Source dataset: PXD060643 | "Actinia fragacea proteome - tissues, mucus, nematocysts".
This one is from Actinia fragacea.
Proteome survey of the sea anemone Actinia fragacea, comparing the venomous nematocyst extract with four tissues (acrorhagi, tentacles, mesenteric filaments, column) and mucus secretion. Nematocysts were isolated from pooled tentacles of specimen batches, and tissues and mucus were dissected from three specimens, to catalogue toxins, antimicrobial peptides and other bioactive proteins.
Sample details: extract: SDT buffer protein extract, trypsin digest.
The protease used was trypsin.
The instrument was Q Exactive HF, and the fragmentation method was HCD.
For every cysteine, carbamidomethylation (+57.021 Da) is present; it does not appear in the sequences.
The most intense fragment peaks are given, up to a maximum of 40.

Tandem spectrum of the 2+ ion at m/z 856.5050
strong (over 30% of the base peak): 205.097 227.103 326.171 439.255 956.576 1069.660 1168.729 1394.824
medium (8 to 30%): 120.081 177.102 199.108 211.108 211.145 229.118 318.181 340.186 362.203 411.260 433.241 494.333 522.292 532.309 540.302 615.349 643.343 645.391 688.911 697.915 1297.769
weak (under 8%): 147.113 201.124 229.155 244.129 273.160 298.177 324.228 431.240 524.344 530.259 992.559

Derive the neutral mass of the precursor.
Take the m/z, subtract 1.00728, multiply what remains by 2, and you get 1710.995 Da.

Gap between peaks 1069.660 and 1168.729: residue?
The gap is 99.069, which matches valine (V), residue mass 99.068.

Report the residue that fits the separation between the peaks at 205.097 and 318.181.
A residue mass of 113.084, that of leucine or isoleucine (L/I), matches the observed gap of 113.084.

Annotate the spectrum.
* 147.113 = y1+
* 362.203 = y3+
* 433.241 = y4+
* 532.309 = y5+
* 645.391 = y6+
* 956.576 = y9+
* 1069.660 = y10+
* 1168.729 = y11+
* 1297.769 = y12+
* 1394.824 = y13+
* 697.915 = y13++
* 205.097 = b2+
* 318.181 = b3+
* 643.343 = b6+
* 688.911 = y13-H2O++
* 177.102 = a2+
* 615.349 = a6+
* 199.108 = internal TP
* 201.124 = internal EV-CO
* 211.108 = internal EV-H2O
* 211.145 = internal LP
* 227.103 = internal PE
* 229.118 = internal EV
* 324.228 = internal PLI
* 326.171 = internal PEV
* 340.186 = internal LPE
* 411.260 = internal VLTP
* 439.255 = internal LPEV
* 494.333 = internal PLIVA
* 540.302 = internal PEVLT
* 120.081 = Imm-F

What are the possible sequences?
GFLPEVLTPLIVASQK
Confidence: 0.99
Lower-ranked matches: n/a

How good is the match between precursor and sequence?
The expected m/z is 856.5033, making the error +2.0 ppm.

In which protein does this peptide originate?
Electron transfer flavoprotein subunit alpha (LOC116297087, A0A6P8HXJ6, Actinia tenebrosa), residues 94 to 109.

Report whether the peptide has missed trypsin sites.
None.